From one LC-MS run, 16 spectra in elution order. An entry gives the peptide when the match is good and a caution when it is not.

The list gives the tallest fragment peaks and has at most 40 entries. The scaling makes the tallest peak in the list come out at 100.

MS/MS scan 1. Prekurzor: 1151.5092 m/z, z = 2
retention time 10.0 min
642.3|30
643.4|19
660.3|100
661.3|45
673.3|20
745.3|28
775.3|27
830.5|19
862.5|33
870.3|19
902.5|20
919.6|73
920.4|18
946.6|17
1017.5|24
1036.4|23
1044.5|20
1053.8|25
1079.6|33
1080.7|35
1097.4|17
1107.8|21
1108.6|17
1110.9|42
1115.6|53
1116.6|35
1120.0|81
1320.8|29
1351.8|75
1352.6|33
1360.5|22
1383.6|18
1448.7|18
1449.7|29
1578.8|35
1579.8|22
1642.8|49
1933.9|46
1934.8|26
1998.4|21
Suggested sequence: [Acetyl]-M[Oxidation]ENSDSNDK[iTRAQ8plex]GSDQSAAQR
Chance of being right: 90%
Close rivals: -
Formula: C81[13C]7H144N29[15N]O40S
Order taken from the database: M1-D8, Q13-R18
Annotated peaks:
660.3 y6
1351.8 y10
919.6 y9
1642.8 b12
661.3 y6 M+1
862.5 y8
1352.6 y10 M+1
642.3 y6-H2O
1449.7 y11-NH3
775.3 y7
902.5 y9-NH3
1448.7 y11-H2O
1383.6 b9

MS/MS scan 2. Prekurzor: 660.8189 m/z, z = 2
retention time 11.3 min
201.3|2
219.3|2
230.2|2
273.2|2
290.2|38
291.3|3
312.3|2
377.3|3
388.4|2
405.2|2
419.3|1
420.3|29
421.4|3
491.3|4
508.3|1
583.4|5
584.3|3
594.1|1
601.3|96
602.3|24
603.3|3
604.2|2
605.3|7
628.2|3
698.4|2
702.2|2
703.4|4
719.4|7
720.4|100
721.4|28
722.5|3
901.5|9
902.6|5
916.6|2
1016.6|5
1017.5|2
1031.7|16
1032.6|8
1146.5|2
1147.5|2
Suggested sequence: [iTRAQ8plex]-DANDPVDDR
Chance of being right: 99%
Close rivals: -
Formula: C46[13C]7H85N16[15N]O22
Order taken from the database: P5-V6
Annotated peaks:
720.4 b4
601.3 y5
290.2 y2
420.3 b1
721.4 b4 M+1
602.3 y5 M+1
1031.7 b7
901.5 y8
1032.6 b7 M+1
605.3 b3
583.4 y5-H2O
902.6 y8 M+1
703.4 b4-NH3
491.3 b2
421.4 b1 M+1
405.2 y3
1146.5 b8
698.4 y6-H2O
273.2 y2-NH3

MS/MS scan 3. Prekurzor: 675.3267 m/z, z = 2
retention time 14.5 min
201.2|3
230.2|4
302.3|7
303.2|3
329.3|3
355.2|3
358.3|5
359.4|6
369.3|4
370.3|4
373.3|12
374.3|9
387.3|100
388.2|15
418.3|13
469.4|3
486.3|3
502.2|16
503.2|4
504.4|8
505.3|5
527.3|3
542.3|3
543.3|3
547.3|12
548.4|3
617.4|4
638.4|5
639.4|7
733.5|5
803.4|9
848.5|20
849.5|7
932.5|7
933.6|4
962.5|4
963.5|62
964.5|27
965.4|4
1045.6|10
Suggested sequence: [iTRAQ8plex]-LEGEDDPDR
Chance of being right: 99%
Close rivals: -
Formula: C48[13C]7H88N15[15N]O23
Order taken from the database: G3-E4, P7-R9
Annotated peaks:
387.3 y3
963.5 b6
964.5 b6 M+1
848.5 b5
502.2 y4
388.2 y3 M+1
418.3 b1
547.3 b2
803.4 y7
849.5 b5 M+1
932.5 y8
733.5 b4
370.3 y3-NH3
369.3 y3-H2O
933.6 y8 M+1
503.2 y4 M+1
617.4 y5
548.4 b2 M+1

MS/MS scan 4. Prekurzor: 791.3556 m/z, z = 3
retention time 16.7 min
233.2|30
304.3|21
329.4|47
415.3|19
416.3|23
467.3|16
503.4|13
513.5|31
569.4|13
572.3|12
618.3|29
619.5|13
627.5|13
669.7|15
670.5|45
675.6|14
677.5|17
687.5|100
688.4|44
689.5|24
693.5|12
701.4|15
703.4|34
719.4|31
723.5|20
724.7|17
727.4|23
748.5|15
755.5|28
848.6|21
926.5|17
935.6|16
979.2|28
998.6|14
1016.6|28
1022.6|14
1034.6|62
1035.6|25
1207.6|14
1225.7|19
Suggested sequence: [iTRAQ8plex]-AM[Oxidation]AEEDNGSIGEETDSSPGR
Chance of being right: 99%
Close rivals: -
Formula: C86[13C]7H150N27[15N]O42S
Order taken from the database: A1-E4, E5-D6, N7-S9, G11-E12, P18-R20
Annotated peaks:
1034.6 y10
329.4 y3
703.4 y14++
719.4 y7
618.3 y6
979.2 b16++
1035.6 y10 M+1
416.3 y4
848.6 y8
723.5 b4
1225.7 b9
926.5 b15-H2O++
935.6 b15++
701.4 y7-H2O
1022.6 b17++
1207.6 b9-H2O
503.4 y5
619.5 y6 M+1

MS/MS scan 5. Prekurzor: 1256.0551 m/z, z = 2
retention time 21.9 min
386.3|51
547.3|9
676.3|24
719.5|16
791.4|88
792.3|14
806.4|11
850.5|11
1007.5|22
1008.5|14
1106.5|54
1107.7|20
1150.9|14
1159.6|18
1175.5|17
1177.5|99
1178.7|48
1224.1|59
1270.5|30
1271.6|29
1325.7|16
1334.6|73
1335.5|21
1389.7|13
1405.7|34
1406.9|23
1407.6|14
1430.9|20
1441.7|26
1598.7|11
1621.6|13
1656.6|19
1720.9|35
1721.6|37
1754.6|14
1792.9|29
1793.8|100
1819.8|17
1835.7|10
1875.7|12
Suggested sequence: [iTRAQ8plex]-NQEDSEVAPSC[Carbamidomethyl]VGDM[Oxidation]ADNPR
Chance of being right: 90%
Close rivals: -
Formula: C92[13C]7H159N30[15N]O41S2
Order taken from the database: N1-Q2, S5-E6, P9-D14, M15-D17, N18-R20
Annotated peaks:
1177.5 b8
791.4 b4
1334.6 y12
1106.5 b7
386.3 y3
1720.9 y16
1405.7 y13
1792.9 b14
676.3 b3
1007.5 b6
1335.5 y12 M+1
1107.7 b7 M+1
1159.6 b8-H2O
719.5 y6
1008.5 b6 M+1
792.3 b4 M+1
850.5 a5
1835.7 y17
547.3 b2

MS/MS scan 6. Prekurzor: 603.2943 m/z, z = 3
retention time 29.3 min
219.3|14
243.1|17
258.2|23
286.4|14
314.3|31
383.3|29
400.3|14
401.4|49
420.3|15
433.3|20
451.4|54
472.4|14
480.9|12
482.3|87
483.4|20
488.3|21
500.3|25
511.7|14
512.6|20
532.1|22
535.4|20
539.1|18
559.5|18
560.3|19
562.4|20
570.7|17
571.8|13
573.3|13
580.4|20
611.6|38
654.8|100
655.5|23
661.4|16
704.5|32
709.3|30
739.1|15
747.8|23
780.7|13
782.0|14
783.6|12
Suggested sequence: [Acetyl]-AEASVSPC[Carbamidomethyl]PSAEEK[iTRAQ8plex]
Chance of being right: 99%
Close rivals: -
Formula: C68[13C]7H122N19[15N]O29S
Order taken from the database: A1-E2, P7-A11
Annotated peaks:
654.8 y9++
482.3 b5-H2O
451.4 y1
401.4 b4
611.6 y8++
704.5 y10++
314.3 b3
709.3 y3
383.3 b4-H2O
500.3 b5
580.4 y2
483.4 b5-H2O M+1
243.1 b2
783.6 y12++

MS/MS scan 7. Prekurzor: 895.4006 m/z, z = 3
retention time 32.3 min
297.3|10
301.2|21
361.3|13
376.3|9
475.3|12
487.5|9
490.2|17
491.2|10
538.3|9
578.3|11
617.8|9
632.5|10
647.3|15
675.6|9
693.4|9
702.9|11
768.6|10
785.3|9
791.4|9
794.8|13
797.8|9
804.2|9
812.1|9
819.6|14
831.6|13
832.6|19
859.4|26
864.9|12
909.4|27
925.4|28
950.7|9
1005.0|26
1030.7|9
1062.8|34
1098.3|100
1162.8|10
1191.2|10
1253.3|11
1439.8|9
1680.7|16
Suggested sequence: [Acetyl]-M[Oxidation]NGEADC[Carbamidomethyl]PTDLEM[Oxidation]AAPK[iTRAQ8plex]GQDR
Chance of being right: 99%
Close rivals: -
Formula: C100[13C]7H174N31[15N]O42S3
Order taken from the database: M1-N2, P8-D10, L11-A14, P16-K17, G18-R21
Annotated peaks:
1098.3 y17++
1062.8 y16++
925.4 y14++
1005.0 y15++
490.2 b4
1680.7 b15
794.8 y19+++
361.3 b3
475.3 y4
702.9 y10-H2O++ or y16-H2O+++
1162.8 y18++
1191.2 y19++
768.6 y11++
538.3 y7++

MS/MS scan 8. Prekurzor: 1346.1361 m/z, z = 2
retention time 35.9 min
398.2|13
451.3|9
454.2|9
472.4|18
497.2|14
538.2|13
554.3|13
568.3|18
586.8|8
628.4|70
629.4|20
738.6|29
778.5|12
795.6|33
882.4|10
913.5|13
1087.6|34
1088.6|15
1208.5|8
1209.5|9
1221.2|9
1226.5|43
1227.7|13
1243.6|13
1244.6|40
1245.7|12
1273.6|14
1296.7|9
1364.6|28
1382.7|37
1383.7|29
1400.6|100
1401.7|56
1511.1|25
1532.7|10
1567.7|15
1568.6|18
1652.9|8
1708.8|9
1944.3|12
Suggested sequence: [Acetyl]-AAAAAVGPGLGSGPGDSPEGSEADAPERR
Chance of being right: 60%
Close rivals: -
Annotated peaks:
1400.6 y13
628.4 y5
1401.7 y13 M+1
1382.7 y13-H2O
1087.6 y10
629.4 y5 M+1
1088.6 y10 M+1
497.2 b6
1273.6 b16-H2O
554.3 b7
398.2 b5
1296.7 y12-NH3
1708.8 y17-H2O

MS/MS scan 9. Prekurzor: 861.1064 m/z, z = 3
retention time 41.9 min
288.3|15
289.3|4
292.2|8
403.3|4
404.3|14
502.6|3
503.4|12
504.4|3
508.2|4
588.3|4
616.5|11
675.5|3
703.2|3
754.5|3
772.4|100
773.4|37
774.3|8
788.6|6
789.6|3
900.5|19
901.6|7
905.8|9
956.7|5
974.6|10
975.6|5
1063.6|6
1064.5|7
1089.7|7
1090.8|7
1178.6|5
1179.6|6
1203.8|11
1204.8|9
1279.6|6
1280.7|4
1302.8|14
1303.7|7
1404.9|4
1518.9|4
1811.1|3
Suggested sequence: [iTRAQ8plex]-VVLGDSVDGGVTDYQPSGGADIR
Chance of being right: 99%
Close rivals: -
Formula: C103[13C]7H177N30[15N]O40
Order taken from the database: G4-D5, S6-V7, G18-A20, I22-R23
Annotated peaks:
772.4 y8
773.4 y8 M+1
900.5 y9
288.3 y2
404.3 b1
1302.8 b11
503.4 b2
1203.8 b10
616.5 b3
974.6 b7
905.8 b15++
1204.8 b10 M+1
1089.7 b8
901.6 y9 M+1
1303.7 b11 M+1
1279.6 y12
1063.6 y10
788.6 b5
956.7 b7-H2O
1178.6 y11
975.6 b7 M+1
1280.7 y12 M+1
588.3 y6
1518.9 b13
403.3 y3
754.5 y8-H2O
504.4 b2 M+1
675.5 y7
789.6 b5 M+1

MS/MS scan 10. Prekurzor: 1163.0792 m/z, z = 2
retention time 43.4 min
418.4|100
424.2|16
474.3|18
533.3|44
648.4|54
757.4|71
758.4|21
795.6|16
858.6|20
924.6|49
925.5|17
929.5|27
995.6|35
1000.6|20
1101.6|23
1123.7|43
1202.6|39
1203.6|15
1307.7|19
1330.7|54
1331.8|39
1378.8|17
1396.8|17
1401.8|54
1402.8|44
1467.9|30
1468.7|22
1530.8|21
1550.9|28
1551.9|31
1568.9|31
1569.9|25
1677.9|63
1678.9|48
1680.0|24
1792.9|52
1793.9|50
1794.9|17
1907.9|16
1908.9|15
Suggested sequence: [iTRAQ8plex]-LDDFEAGATTAATPGEADLR
Chance of being right: 99%
Close rivals: -
Formula: C92[13C]7H157N26[15N]O37
Order taken from the database: G7-A8, P14-E16, A17-R20
Annotated peaks:
418.4 b1
757.4 y7
1677.9 y17
1401.8 y15
1330.7 y14
648.4 b3
1792.9 y18
1793.9 y18 M+1
924.6 b5
1678.9 y17 M+1
1402.8 y15 M+1
533.3 b2
1123.7 b8
1331.8 y14 M+1
1202.6 y12
995.6 b6
1568.9 b13
1551.9 b13-H2O M+1
1467.9 b12
1550.9 b13-H2O
929.5 y9
1569.9 b13 M+1
1101.6 y11
1468.7 b12 M+1
1530.8 y16
758.4 y7 M+1
858.6 y8
1000.6 y10
1307.7 b10-H2O
474.3 y4
1378.8 b11-H2O
1396.8 b11
925.5 b5 M+1
1907.9 y19
795.6 b4
1203.6 y12 M+1
1908.9 y19 M+1

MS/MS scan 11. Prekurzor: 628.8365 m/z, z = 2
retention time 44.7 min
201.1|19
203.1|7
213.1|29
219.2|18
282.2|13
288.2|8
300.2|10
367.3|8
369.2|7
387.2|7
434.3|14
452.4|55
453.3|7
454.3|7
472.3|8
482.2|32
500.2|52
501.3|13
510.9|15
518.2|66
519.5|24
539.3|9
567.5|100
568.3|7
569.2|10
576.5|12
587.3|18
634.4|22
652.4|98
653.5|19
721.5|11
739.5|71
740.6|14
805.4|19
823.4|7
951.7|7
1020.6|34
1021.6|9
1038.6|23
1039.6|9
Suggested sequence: [iTRAQ8plex]-FSISPDSLS
Chance of being right: 99%
Close rivals: -
Formula: C49[13C]7H89N12[15N]O19
Order taken from the database: P5-D6, L8-S9
Annotated peaks:
652.4 b3
739.5 b4
518.2 y5
452.4 b1
1020.6 b7-H2O
1038.6 b7
634.4 b3-H2O
805.4 y8
201.1 y2-H2O
653.5 b3 M+1
219.2 y2
587.3 y6-H2O
740.6 b4 M+1
721.5 b4-H2O
1021.6 b7-H2O M+1
539.3 b2
1039.6 b7 M+1
288.2 y3-H2O
453.3 b1 M+1
951.7 b6

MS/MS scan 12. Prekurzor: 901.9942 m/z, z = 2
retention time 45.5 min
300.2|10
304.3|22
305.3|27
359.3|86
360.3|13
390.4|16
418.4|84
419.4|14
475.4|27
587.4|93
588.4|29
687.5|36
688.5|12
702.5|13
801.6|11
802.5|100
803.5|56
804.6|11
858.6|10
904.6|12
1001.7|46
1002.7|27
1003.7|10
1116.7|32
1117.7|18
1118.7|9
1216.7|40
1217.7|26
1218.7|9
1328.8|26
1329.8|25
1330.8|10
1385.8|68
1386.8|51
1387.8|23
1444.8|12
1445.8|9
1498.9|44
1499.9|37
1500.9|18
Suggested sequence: [iTRAQ8plex]-LGPDDVTVDIDAIR
Chance of being right: 99%
Close rivals: -
Formula: C71[13C]7H131N20[15N]O27
Order taken from the database: P3-D4, V6-T7, I10-D11, A12-R14
Annotated peaks:
802.5 b5
587.4 y5
359.3 y3
418.4 b1
1385.8 y13
803.5 b5 M+1
1386.8 y13 M+1
1001.7 y9
1216.7 b9
687.5 b4
1116.7 y10
588.4 y5 M+1
475.4 b2
1002.7 b7
1328.8 y12
1217.7 b9 M+1
1117.7 y10 M+1
390.4 a1
419.4 b1 M+1
360.3 y3 M+1
702.5 y6
1444.8 b11
688.5 b4 M+1
801.6 y7
1003.7 b7 M+1
1445.8 b11 M+1

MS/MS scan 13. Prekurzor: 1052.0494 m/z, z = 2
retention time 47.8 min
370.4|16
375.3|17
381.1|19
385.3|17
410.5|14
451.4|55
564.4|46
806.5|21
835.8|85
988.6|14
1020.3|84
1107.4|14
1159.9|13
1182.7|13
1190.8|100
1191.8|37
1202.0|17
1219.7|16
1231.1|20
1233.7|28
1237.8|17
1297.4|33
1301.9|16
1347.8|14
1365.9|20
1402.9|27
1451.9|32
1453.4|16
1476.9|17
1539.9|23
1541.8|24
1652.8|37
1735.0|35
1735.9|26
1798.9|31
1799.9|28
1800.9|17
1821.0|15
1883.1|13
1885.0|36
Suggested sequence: [Acetyl]-M[Oxidation]EDGPLPDLRDIELK[iTRAQ8plex]
Chance of being right: 99%
Close rivals: -
Formula: C84[13C]7H151N22[15N]O31S
Order taken from the database: M1-D3, G4-L6, P7-D8, L9-R10, I12-E13
Annotated peaks:
1190.8 y7
835.8 y12++
451.4 y1
564.4 y2
1652.8 b14
1191.8 y7 M+1
1402.9 y9
1539.9 b13
806.5 y4
1182.7 b10

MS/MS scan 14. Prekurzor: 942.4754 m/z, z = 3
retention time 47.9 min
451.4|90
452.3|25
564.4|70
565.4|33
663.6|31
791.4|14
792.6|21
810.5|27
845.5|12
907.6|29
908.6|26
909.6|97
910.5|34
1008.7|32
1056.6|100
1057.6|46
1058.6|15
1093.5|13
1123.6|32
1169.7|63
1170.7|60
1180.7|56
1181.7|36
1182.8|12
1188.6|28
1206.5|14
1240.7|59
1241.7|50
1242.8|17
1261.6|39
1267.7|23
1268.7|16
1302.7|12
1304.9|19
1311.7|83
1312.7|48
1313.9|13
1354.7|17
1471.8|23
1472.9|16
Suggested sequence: [iTRAQ8plex]-FDDGAVFLAAC[Carbamidomethyl]SSGDTDEVLK[iTRAQ8plex]
Chance of being right: 99%
Close rivals: -
Formula: C109[13C]14H193N29[15N]2O42S
Order taken from the database: F1-A5, V6-F7
Annotated peaks:
1056.6 b7
909.6 b15++ or b6
451.4 y1
1311.7 b10
564.4 y2
1169.7 b8
1240.7 b9
1180.7 y8
1241.7 b9 M+1
1312.7 b10 M+1
1057.6 b7 M+1
1181.7 y8 M+1
565.4 y2 M+1
1008.7 y6
1123.6 y7
663.6 y3
907.6 y5
810.5 b5
1471.8 b11
1267.7 y9
792.6 y4
1354.7 y10
1268.7 y9 M+1
1472.9 b11 M+1

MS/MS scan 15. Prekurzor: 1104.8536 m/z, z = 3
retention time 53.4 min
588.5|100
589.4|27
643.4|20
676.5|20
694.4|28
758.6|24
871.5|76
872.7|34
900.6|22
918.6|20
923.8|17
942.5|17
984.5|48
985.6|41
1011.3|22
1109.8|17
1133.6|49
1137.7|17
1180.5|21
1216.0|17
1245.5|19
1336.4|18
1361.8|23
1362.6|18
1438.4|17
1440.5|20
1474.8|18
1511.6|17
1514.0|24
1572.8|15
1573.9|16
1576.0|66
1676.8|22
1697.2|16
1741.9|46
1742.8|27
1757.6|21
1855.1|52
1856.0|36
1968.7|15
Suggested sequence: [iTRAQ8plex]-GLLPSC[Carbamidomethyl]PSEDFSFIEDTEILDSAM[Oxidation]YR
Chance of being right: 90%
Close rivals: -
Formula: C138[13C]7H222N33[15N]O50S2
Order taken from the database: G1-L3, P4-F13, E15-E18, S22-R26
Annotated peaks:
588.5 b3
871.5 y7
1855.1 b14
1133.6 y19-H2O++
984.5 y8
1741.9 b13
1856.0 b14 M+1
589.4 b3 M+1
1742.8 b13 M+1
758.6 y6
643.4 y5

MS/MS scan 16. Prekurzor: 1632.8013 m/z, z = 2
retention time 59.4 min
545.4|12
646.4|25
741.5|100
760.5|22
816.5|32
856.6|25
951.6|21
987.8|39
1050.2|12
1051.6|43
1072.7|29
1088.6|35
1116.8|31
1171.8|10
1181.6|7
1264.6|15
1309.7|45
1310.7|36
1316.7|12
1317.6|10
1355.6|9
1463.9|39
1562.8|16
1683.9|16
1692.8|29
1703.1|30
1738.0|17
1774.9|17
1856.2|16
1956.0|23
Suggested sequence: [iTRAQ8plex]-TVGM[Oxidation]VAGDEETYEVFAELFDPVIQER
Chance of being right: 90%
Close rivals: -
Formula: C138[13C]7H222N33[15N]O49S
Order taken from the database: T1-D8, T11-E13, A16-E17, L18-F19, P21-V22, I23-R26
Annotated peaks:
741.5 y6
1309.7 b10
1051.6 b8
1463.9 y12
1310.7 b10 M+1
1116.8 y9
1703.1 b13
856.6 y7
1956.0 y16
1562.8 y13
545.4 y4
1316.7 y11
1317.6 y11 M+1

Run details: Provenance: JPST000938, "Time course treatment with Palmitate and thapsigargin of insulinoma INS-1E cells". Origin (species): Rattus rattus. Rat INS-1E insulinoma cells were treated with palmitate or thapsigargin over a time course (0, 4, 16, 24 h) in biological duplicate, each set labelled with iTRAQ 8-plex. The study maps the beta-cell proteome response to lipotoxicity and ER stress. Conditions of this sample: material: INS-1E insulinoma cells; strain: INS-1E. Protease for the digest: trypsin. Data were collected with CID fragmentation on LTQ Orbitrap Velos. Low-resolution MS/MS; allow 0.5 m/z on fragment masses.